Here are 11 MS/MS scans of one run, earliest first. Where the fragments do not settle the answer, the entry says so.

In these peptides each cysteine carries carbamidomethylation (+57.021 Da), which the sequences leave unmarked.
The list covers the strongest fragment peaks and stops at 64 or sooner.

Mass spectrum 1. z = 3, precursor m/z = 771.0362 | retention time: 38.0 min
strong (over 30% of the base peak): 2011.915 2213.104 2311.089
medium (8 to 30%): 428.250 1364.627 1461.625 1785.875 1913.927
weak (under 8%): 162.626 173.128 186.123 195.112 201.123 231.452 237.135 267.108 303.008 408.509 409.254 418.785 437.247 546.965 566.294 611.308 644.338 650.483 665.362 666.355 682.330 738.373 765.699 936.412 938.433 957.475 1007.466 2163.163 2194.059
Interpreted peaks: 173.13 = a(2) | 186.12 = int. GK | 195.11 = int. PP | 201.12 = b(2) | 237.14 = int. VH | 267.11 = int. HE | 409.25 = a(4) | 428.25 = y(4) | 437.25 = b(4) | 566.29 = b(5) | 611.31 = y(6)-H3PO4 | 644.34 = b(12)^2+ | 665.36 = b(6) | 682.33 = y(13)-H3PO4^2+ | 738.37 = parent-H3PO4^3+ | 957.48 = y(18)-H3PO4^2+ | 1461.63 = y(13) | 1785.88 = b(17)-H3PO4 | 1913.93 = y(18)-H3PO4 | 2011.92 = y(18) | 2311.09 = parent
Peptide call: SLVHEVGKPPQDVTDNS[Phospho]PPSK (probable, 85%)
Monoisotopic mass: 2310.0893 Da

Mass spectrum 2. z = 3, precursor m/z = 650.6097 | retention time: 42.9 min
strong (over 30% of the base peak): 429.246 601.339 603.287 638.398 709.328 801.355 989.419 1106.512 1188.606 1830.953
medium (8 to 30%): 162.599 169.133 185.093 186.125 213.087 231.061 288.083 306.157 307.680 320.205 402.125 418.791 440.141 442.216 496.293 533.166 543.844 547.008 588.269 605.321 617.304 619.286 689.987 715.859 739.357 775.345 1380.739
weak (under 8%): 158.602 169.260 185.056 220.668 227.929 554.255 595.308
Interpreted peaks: 186.13 = y(2)-H2O | 231.06 = b(2) | 288.08 = b(3) | 306.16 = int. PAH | 402.13 = b(4) | 429.25 = y(4) | 533.17 = b(5) | 603.29 = y(11)^2+ | 617.30 = int. PDVPAH | 709.33 = y(13)^2+ | 801.36 = y(7) | 1106.51 = y(10)
Peptide call: DDGNMPDVPAHPCDPQGK (probable, 90%)
Monoisotopic mass: 1948.8044 Da
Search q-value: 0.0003

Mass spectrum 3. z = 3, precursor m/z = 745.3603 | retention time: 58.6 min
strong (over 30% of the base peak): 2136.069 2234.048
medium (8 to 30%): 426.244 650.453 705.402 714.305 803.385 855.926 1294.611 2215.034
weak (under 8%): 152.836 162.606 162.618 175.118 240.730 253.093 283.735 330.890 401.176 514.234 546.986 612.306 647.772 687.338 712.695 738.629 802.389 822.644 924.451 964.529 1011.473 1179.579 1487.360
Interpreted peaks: 175.12 = y(1) | 401.18 = b(3) | 426.24 = y(4) | 514.23 = y(9)^2+ | 612.31 = y(11)^2+ | 705.40 = y(7)-H3PO4 | 712.70 = parent-H3PO4^3+ | 714.31 = b(6) | 803.39 = y(7) | 855.93 = b(16)-H3PO4^2+ | 924.45 = b(8) | 1011.47 = b(9) | 1294.61 = b(12) | 2234.05 = parent
Peptide call: REDSPEPLSPVSHPIS[Phospho]PPGR (probable, 90%)
Monoisotopic mass: 2233.0529 Da
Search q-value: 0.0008

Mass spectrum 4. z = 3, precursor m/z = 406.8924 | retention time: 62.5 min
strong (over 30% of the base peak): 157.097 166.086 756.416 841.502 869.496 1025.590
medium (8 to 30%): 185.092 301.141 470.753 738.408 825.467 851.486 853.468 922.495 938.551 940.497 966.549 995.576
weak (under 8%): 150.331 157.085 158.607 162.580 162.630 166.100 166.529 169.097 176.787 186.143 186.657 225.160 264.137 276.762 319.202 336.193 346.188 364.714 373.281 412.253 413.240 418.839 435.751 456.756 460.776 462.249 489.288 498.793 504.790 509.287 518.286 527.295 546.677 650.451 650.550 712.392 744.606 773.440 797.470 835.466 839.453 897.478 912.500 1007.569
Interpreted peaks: 157.10 = a(2) | 166.09 = y(1) | 185.09 = b(2) | 264.14 = b(3)-H2O | 470.75 = b(8)^2+ | 518.29 = b(9)-H2O^2+ | 527.30 = b(9)^2+ | 756.42 = int. PKRWST | 839.45 = b(7) | 912.50 = a(8) | 922.50 = b(8)-H2O | 940.50 = b(8)
Peptide call: SPPKRWSTIF (probable, 90%)
Monoisotopic mass: 1217.6557 Da
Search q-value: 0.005

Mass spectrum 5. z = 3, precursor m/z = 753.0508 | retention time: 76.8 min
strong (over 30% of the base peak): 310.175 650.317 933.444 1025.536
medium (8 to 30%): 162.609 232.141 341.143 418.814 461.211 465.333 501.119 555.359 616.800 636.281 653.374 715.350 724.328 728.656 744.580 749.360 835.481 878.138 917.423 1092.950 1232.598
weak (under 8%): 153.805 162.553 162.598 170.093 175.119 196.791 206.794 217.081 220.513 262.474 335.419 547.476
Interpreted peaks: 175.12 = y(1) | 232.14 = y(2) | 555.36 = y(5) | 616.80 = y(11)^2+ | 653.37 = b(6) | 835.48 = y(8)-H3PO4 | 933.44 = y(8) | 1025.54 = b(10) | 1232.60 = y(11)
Peptide call: RLPTANVGSEPTTPNS[Phospho]PLLGR (probable, 90%)
Monoisotopic mass: 2256.1264 Da
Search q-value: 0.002

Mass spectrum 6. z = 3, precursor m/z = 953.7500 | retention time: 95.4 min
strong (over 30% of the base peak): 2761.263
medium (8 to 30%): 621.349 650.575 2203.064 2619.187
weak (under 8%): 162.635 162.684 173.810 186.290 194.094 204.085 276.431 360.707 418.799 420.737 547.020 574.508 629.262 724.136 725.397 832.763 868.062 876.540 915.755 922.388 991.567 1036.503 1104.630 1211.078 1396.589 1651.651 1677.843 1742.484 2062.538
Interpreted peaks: 621.35 = y(10)^2+ | 725.40 = y(12)^2+ | 876.54 = y(7) | 991.57 = y(8) | 1104.63 = y(9) | 1211.08 = y(20)^2+ | 2203.06 = y(18) | 2619.19 = y(22)-H3PO4
Peptide call: AAS[Phospho]ESMDQEEHDAHHIDLIQYIAR (favoured, 80%); else AASES[Phospho]MDQEEHDAHHIDLIQYIAR (outside chance, 10%)
Localization is not certain.

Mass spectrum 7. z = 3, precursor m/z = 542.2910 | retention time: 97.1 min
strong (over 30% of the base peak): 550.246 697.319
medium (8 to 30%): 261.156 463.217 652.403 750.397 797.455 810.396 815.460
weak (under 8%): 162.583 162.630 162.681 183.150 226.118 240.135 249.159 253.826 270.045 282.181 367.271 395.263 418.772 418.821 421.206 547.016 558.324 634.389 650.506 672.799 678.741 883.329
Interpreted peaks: 240.14 = b(2)-H2O | 261.16 = y(2) | 282.18 = int. PLA | 395.26 = int. PLAL | 463.22 = y(4) | 550.25 = y(5) | 558.32 = int. PLALY | 634.39 = b(6)-H2O | 652.40 = b(6) | 697.32 = y(6) | 797.46 = b(7)-H2O | 810.40 = y(7) | 815.46 = b(7)
Peptide call: EKPLALYIFSSDNK (probable, 90%)
Monoisotopic mass: 1623.8508 Da
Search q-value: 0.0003

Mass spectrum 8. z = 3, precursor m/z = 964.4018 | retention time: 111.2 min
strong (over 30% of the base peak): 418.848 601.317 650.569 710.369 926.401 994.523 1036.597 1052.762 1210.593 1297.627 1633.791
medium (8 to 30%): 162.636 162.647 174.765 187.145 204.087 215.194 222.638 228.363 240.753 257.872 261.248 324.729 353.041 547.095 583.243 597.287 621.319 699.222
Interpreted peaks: 597.29 = y(5) | 710.37 = y(6) | 994.52 = y(9) | 1210.59 = y(11) | 1297.63 = y(12)
Peptide call: QASRES[Phospho]TDGSMNSYSSEGNLIFSGMR (outside chance, 15%); else QASRESTDGS[Phospho]MNSYSSEGNLIFSGMR (outside chance, 15%); else QAS[Phospho]RESTDGSMNSYSSEGNLIFSGMR (outside chance, 15%); else QASRESTDGSMNS[Phospho]YSSEGNLIFSGMR (outside chance, 10%)
Localization is not certain.

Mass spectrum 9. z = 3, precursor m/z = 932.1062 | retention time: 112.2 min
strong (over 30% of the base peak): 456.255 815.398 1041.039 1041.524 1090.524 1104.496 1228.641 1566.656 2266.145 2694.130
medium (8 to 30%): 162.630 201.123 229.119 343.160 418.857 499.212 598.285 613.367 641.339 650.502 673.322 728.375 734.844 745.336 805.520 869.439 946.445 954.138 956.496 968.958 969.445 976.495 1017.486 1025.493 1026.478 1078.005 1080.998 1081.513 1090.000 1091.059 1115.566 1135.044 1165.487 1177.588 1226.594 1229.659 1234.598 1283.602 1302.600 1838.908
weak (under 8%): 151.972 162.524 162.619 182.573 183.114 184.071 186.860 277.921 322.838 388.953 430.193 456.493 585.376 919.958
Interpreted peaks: 201.12 = a(2) | 229.12 = b(2) | 343.16 = b(3) | 430.19 = b(4) | 456.26 = y(4) | 499.21 = b(5)-H2O | 598.29 = b(6)-H2O | 641.34 = y(7) | 728.38 = y(8) | 734.84 = y(16)-H3PO4^2+ | 745.34 = b(7) | 815.40 = y(9) | 869.44 = y(18)-H3PO4^2+ | 919.96 = y(19)-H3PO4^2+ | 946.45 = y(10) | 968.96 = y(19)^2+ | 976.50 = y(20)-H3PO4^2+ | 1017.49 = y(11) | 1025.49 = y(20)^2+ | 1041.04 = y(21)-H3PO4^2+ | 1081.00 = y(21)-H2O^2+ | 1081.51 = y(21)-NH3^2+ | 1090.00 = y(21)^2+ | 1104.50 = y(12) | 1115.57 = b(10) | 1177.59 = b(24)-H3PO4^2+ | 1226.59 = y(24)^2+ | 1228.64 = b(11) | 1234.60 = y(25)-H3PO4^2+ | 1283.60 = y(25)^2+ | 1302.60 = y(14) | 1566.66 = y(16) | 1838.91 = y(19)-H3PO4
Peptide call: DLNSSVEITRLPS[Phospho]PTSAMSSGGAP[Oxidation]PAR (uncertain, 50%); else DLNSSVEITRLPS[Phospho]PTSAMSSGGAPP[Oxidation]AR (uncertain, 50%)
Localization is not certain.

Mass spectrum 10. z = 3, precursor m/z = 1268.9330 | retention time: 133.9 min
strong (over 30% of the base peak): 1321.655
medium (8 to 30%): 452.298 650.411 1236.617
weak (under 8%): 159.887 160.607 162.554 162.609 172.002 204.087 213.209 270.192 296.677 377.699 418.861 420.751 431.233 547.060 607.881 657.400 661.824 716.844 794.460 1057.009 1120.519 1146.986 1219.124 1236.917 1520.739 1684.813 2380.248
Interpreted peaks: 270.19 = b(2) | 431.23 = y(4) | 452.30 = b(4)-H3PO4 | 657.40 = y(6) | 716.84 = y(13)-NH3^2+ | 794.46 = y(7) | 1321.66 = y(12) | 1520.74 = y(14) | 1684.81 = y(33)^2+
Peptide call: RLS[Phospho]LPNTAWGSGGAGGLEMSVYAQPGEEDHLLAANR (uncertain, 50%)

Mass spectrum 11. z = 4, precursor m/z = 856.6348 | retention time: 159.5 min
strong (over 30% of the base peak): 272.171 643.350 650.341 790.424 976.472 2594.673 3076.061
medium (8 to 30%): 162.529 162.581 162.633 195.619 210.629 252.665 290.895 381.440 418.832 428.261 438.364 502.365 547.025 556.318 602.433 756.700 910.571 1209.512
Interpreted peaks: 272.17 = y(2) | 428.26 = y(4) | 556.32 = y(5) | 643.35 = y(6) | 790.42 = y(7) | 976.47 = y(9)
Peptide call: STSAGST[Phospho]PTHTPQDCLAGVGDDVLDAFSQGVPR (outside chance, 10%); else STSAGSTPTHT[Phospho]PQDCLAGVGDDVLDAFSQGVPR (outside chance, 10%); else S[Phospho]TSAGSTPTHTPQDCLAGVGDDVLDAFSQGVPR (outside chance, 10%); else STS[Phospho]AGSTPTHTPQDCLAGVGDDVLDAFSQGVPR (outside chance, 10%)
Localization is not certain.

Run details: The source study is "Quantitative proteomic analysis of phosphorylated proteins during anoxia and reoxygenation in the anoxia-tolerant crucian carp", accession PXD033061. The sample is from Carassius carassius. Conditions of this sample: material: brain; extract: phosphopeptides (TiO2 enrichment). Proteins were cut into peptides with trypsin. Measurements were performed with Q Exactive as the instrument.